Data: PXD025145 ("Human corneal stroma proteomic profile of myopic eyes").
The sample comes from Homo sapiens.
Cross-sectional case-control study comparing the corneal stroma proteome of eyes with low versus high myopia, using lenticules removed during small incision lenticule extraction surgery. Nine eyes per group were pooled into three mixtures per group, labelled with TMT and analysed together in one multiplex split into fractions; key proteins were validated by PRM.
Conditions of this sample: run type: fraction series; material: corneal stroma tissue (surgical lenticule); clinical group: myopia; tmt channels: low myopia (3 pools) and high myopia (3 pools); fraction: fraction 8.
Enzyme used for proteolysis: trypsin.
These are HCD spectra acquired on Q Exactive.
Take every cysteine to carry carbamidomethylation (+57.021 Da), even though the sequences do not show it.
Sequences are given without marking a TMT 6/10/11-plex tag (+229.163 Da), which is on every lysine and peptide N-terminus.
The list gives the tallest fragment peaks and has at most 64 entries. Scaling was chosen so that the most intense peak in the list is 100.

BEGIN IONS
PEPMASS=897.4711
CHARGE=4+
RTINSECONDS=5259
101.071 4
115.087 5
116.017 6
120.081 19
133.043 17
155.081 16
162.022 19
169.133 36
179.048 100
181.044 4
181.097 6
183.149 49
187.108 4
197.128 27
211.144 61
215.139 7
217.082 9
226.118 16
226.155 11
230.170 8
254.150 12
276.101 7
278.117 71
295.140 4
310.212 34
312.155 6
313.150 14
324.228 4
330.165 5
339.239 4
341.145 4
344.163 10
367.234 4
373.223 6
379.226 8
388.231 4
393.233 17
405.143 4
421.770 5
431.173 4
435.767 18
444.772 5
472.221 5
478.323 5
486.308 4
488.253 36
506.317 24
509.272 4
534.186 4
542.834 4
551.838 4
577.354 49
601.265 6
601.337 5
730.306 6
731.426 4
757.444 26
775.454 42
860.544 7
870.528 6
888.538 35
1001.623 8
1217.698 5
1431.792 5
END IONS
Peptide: YIAPTILTDVDPQSPVM[Oxidation]QEEIFGPVLPIVC [0.40]; else YIAPTILTDVDPQSPVMQEEIFGP[Oxidation]VLPIVC [0.20]; else YIAPTILTDVDP[Oxidation]QSPVMQEEIFGPVLPIVC [0.15]; else YIAPTILTDVDPQSP[Oxidation]VMQEEIFGPVLPIVC [0.15]
Species: Homo sapiens
Observed mass: 3585.855 Da
Peaks accounted for for the first candidate: 101.071 [immonium Q] | 120.081 [immonium F] | 133.043 [immonium C(cam)] | 155.081 [GP internal] | 169.133 [PV-CO internal] | 179.048 [y1] | 183.149 [LP-CO internal] | 197.128 [PV internal] | 211.144 [LP internal] | 215.139 [TI internal] | 217.082 [TD internal] | 226.118 [PQ internal] | 230.170 [whole tag] | 254.150 [GPV internal] | 276.101 [M[Oxidation]Q internal] | 278.117 [y2] | 295.140 [PQS-H2O internal] | 310.212 [PVL internal] | 312.155 [VDP internal] | 313.150 [PQS internal] | 324.228 [LPI internal] | 330.165 [LTD internal] | 341.145 [DPQ internal] | 344.163 [PVM[Oxidation] internal] | 367.234 [GPVL internal] | 393.233 [b1] | 405.143 [M[Oxidation]QE internal] | 472.221 [PVM[Oxidation]Q internal] | 478.323 [a2] | 488.253 [y4] | 506.317 [b2] | 509.272 [PQSPV internal] | 534.186 [M[Oxidation]QEE internal] | 577.354 [b3] | 601.265 [PVM[Oxidation]QE internal] | 601.337 [y5] | 730.306 [PVM[Oxidation]QEE internal] | 757.444 [b5-H2O] | 775.454 [b5] | 860.544 [a6] | 870.528 [b6-H2O] | 888.538 [b6] | 1001.623 [b7] | 1217.698 [b9] | 1431.792 [b11]